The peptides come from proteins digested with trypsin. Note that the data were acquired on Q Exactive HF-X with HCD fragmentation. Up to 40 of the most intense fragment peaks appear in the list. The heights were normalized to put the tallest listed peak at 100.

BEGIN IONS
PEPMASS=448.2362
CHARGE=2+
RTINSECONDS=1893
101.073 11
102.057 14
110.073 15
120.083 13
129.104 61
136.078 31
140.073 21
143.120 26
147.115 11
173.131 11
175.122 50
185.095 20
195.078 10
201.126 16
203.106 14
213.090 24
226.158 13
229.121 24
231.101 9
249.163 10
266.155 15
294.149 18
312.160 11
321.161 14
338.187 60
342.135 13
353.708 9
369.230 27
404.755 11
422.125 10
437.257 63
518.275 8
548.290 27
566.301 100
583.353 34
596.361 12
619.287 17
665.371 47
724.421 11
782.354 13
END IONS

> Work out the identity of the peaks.
y1 +R = 175.122, y2 +Y = 338.187, y3 +V = 437.257, y4 +E = 566.301, y5 +V = 665.371, b2 +ET = 231.101, y2-NH3 = 321.161, y4-H2O = 548.290, b2-H2O = 213.090, b3-H2O = 312.160, a1 = 102.057, a2 = 203.106, int TV-CO = 173.131, int TV = 201.126, int VE = 229.121, imm Y = 136.078

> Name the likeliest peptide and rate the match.
ETVEVYR
Posterior probability: 0.99

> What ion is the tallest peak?
The peak at m/z 566.301 belongs to y4, i.e. the last 4 residues (EVYR), charge 1+.